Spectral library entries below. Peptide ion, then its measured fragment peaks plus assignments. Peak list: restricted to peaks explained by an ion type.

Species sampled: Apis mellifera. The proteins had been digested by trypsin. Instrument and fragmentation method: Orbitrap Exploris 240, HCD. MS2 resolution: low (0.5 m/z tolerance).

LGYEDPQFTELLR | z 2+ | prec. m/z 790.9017
[136.18, 100] imm(Y)
[143.18, 3] a2
[171.25, 7] b2
[175.15, 17] y1
[270.23, 4] y2-H2O
[288.25, 7] y2
[334.22, 7] b3
[401.31, 9] y3
[530.44, 4] y4
[631.45, 10] y5
[778.50, 11] y6
[889.54, 3] y7-NH3
[906.61, 5] y7
[1003.64, 50] y8
[1118.67, 5] y9
[1247.78, 3] y10
ID confidence: confident

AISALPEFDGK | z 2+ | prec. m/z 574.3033
[120.19, 23] imm(F)
[129.19, 12] y1-H2O
[147.19, 10] y1
[157.20, 100] a2
[185.24, 37] b2
[204.16, 20] y2
[244.20, 7] a3
[254.20, 27] b3-H2O
[272.22, 18] b3
[319.32, 15] y3
[325.26, 15] b4-H2O
[343.22, 10] b4
[466.29, 18] y4
[692.43, 37] y6
ID confidence: confident

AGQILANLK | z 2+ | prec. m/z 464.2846
[101.13, 100] a2
[129.18, 98] b2 or y1-H2O
[147.20, 50] y1
[229.15, 26] a3
[240.17, 32] b3-NH3
[257.15, 52] b3
[260.26, 27] y2
[374.28, 26] y3
[445.33, 49] y4
[558.39, 59] y5
[671.49, 30] y6
ID confidence: confident

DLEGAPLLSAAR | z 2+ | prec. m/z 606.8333
[175.16, 17] y1
[201.21, 100] a2
[211.15, 15] b2-H2O
[229.23, 32] b2
[300.22, 6] y3-NH3
[358.25, 9] b3
[364.29, 7] y7++
[404.30, 15] y4
[415.20, 9] b4
[517.37, 18] y5
[710.47, 7] y7-NH3
[727.55, 90] y7
[728.52, 38] y7 isotope
[798.53, 8] y8
[855.58, 39] y9
[856.61, 16] y9 isotope
[984.67, 16] y10
[985.62, 10] y10 isotope
ID confidence: confident